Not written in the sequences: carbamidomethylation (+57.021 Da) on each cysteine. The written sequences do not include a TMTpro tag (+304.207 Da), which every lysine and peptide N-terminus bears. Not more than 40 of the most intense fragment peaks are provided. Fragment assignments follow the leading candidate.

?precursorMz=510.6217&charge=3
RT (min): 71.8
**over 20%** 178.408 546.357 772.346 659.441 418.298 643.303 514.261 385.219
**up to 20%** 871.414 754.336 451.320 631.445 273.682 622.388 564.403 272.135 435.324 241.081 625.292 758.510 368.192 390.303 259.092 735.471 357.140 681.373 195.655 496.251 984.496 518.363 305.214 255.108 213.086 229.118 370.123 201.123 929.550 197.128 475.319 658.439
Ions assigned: 272.135 y2 | 385.219 y3 | 514.261 y4 | 643.303 y5 | 772.346 y6 | 871.414 y7 | 984.496 y8 | 418.298 b1 | 546.357 b2 | 659.441 b3 | 758.510 b4 | 255.108 y2-NH3 | 368.192 y3-NH3 | 496.251 y4-H2O | 625.292 y5-H2O | 754.336 y6-H2O | 390.303 a1 | 518.363 a2 | 631.445 a3 | 201.123 VE-CO internal | 229.118 VE internal | 241.081 EE-H2O internal | 259.092 EE internal | 305.214 tag ion
Peptide: IQLVEEELD[Dehydrated]R
How sure: 85%
Close rivals: another sequence or form, probability 15%
Theoretical neutral mass: 1528.8422 Da
Precursor error: +0.7 ppm
Bond coverage: 8 of 9
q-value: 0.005
Stretches of unproven order: D9-R10

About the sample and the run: The sample comes from Homo sapiens. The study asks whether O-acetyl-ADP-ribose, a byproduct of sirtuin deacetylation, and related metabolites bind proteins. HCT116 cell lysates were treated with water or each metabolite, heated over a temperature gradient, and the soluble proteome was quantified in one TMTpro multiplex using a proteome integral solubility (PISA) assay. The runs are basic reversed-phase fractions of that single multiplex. Sample details: strain: HCT116; material: cell lysate; extract: soluble fraction after 48-58 °C heat gradient; multiplexed treatments: water control, O-acetyl-ADP-ribose, ADP-ribose, nicotinamide, NAD, AMP (1 mM each). The digest was prepared with trypsin. How were the spectra acquired? On Orbitrap Fusion Lumos, using HCD.